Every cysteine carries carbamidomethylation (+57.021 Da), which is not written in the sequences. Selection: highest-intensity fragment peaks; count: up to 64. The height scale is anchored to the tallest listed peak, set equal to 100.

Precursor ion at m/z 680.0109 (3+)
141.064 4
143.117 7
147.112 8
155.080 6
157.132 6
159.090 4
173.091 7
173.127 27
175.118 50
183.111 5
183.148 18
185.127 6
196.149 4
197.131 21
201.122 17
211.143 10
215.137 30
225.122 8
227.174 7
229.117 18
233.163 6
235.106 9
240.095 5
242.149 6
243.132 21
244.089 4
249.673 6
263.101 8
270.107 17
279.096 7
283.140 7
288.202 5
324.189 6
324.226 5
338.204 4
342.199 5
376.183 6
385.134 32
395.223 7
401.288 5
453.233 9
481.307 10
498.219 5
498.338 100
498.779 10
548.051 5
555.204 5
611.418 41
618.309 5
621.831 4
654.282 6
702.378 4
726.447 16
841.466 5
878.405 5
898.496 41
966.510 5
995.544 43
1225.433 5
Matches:
* ELLDFYDFPGDDIPIIR | 99%
Modified residues: none
Theoretical neutral mass: 2037.0095 Da
Error: +0.7 ppm
Bond coverage: 11 of 16
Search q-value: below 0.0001
From protein: Elongation factor Tu, chloroplastic (TufA, B7GA11)
Position in protein: 186-202
Organism: Phaeodactylum tricornutum
Observed mass: 2037.011 Da
Stretches of unproven order: E1-L2, L3-F5, Y6-F8
Marked peaks:
155.080 int PG
175.118 y(1)
183.148 int IP-CO
201.122 int LD-CO
211.143 int IP
215.137 a(2)
225.122 b(2)-H2O
227.174 int LL
229.117 int LD
235.106 int DF-CO
243.132 b(2)
249.673 y(4)++
263.101 int DF
270.107 int PGD
279.096 int YD
288.202 y(2)
324.226 int IPI
338.204 b(3)-H2O
342.199 int LLD
376.183 int LDF
385.134 int PGDD
401.288 y(3)
453.233 b(4)-H2O
481.307 y(4)-NH3
498.219 int PGDDI
498.338 y(4)
611.418 y(5)
618.309 b(5)
726.447 y(6)
841.466 y(7)
898.496 y(8)
995.544 y(9)

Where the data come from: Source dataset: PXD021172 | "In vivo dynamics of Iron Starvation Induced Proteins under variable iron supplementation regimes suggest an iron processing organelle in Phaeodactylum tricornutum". Sample from Phaeodactylum tricornutum. Conditions of this sample: material: cells. Proteins were cut into peptides with trypsin. MS used: Q Exactive Plus.